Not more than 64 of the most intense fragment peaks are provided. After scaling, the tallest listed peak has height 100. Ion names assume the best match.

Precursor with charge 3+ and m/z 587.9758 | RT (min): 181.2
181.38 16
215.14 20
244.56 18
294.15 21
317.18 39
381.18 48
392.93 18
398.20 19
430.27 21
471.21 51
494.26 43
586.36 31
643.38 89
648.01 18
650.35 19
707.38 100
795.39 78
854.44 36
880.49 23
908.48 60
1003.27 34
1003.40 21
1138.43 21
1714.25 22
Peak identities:
294.15,y2
317.18,y3-CH4SO
381.18,y3
398.20,b6++
430.27,y4-CH4SO
471.21,b3
494.26,y4
586.36,y6-CH4SO
643.38,y7-CH4SO
650.35,y6
707.38,y7
795.39,b6
854.44,y8
880.49,a7
908.48,b7
Putative peptide: WFHPLNLFGGVLSM[Oxidation]K
Conf.: 99%
Chemical formula: C85H124N20O19S; Precursor mass error: -0.9 ppm; Protein: NAD(P)-binding domain-containing protein (CT2065, Q8KAU0); Protein positions: 125-139; Protein's organism: Chlorobaculum tepidum; Order not fixed by the main ion series: W1-H3, P4-N6, G10-V11, M14-K15

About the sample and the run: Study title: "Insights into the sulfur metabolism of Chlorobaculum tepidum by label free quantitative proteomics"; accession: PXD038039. Sample origin: Chlorobaculum tepidum TLS. The sample: material: whole cell lysate; time: 40 hours post incubation. Proteins were cut into peptides with trypsin. These are HCD spectra.